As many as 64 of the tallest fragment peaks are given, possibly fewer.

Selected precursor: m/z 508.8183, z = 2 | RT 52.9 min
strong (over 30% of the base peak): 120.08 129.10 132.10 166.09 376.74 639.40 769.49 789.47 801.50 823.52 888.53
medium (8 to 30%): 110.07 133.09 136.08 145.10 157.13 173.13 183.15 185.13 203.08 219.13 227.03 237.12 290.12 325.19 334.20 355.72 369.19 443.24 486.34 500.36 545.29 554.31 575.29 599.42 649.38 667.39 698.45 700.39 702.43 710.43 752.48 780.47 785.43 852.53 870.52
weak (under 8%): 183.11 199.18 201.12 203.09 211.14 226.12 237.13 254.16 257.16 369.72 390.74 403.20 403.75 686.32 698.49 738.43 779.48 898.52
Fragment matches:
y4 486.34
y5 599.42
y6 698.49
y7 801.50
y8 888.53
y2-NH3 257.16
y8-H2O 870.52
Likeliest peptide: KSCVIVIRV (99%)
Modifications: none; Molecular formula: C45H85N13O11S; Theoretical neutral mass: 1015.6212 Da; Error: +0.8 ppm; Explained intensity: 19%; Cleavages seen: 5 of 8; From protein: Interleukin enhancer-binding factor 3 (ILF3, Q12906); Measured neutral mass: 1015.622 Da; Residues whose order the peaks leave open: V6-V9
Likely co-fragmented peptide: RPDGKLLAF (2+), giving y1 166.09, y2 237.12, b2 254.16, b3 369.19, b5 554.31, b6 667.39, b7 780.47

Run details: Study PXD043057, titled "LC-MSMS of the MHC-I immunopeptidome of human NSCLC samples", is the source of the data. Origin (species): Homo sapiens. Frozen tumor tissue homogenized in CHAPS lysis buffer; MHC I complexes immunoprecipitated with W6/32 antibody beads, acid-eluted, peptides desalted on C18 stage tips; label-free nanoLC-MS/MS (C18, positive mode) on Q Exactive HF or Orbitrap Exploris 480. Protease treatment was omitted before the peptides were measured.